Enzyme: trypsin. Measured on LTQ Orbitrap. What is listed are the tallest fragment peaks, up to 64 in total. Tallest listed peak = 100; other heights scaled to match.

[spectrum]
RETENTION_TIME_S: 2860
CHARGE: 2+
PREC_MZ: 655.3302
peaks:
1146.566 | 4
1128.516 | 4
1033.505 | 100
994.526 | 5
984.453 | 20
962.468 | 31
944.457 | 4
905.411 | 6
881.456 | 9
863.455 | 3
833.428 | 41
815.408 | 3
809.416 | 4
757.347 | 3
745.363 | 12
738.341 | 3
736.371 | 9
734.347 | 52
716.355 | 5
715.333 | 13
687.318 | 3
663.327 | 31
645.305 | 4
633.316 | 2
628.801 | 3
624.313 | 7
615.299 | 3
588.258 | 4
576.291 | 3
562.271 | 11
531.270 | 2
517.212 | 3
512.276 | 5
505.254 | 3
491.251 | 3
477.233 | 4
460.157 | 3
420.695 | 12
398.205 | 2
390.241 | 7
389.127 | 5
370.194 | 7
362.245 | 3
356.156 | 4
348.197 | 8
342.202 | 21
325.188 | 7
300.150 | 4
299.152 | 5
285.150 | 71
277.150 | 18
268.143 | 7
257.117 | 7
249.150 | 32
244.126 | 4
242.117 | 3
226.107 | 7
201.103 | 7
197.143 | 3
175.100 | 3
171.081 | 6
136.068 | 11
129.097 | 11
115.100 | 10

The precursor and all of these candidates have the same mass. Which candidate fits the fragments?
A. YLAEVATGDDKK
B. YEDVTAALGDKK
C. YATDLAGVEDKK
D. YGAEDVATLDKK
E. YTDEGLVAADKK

Candidate A.

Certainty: 98%
Marked peaks:
- 1033.505: y10
- 734.347: y7
- 833.428: y8
- 962.468: y9
- 663.327: y6
- 277.150: b2
- 562.271: y5
- 348.197: b3
- 390.241: y3
- 389.127: int(TGDD)
- 716.355: y7-H2O
- 300.150: int(AEV)
- 645.305: y6-H2O
- 477.233: b4
- 944.457: y9-H2O
- 576.291: b5
- 815.408: y8-H2O
- 505.254: y4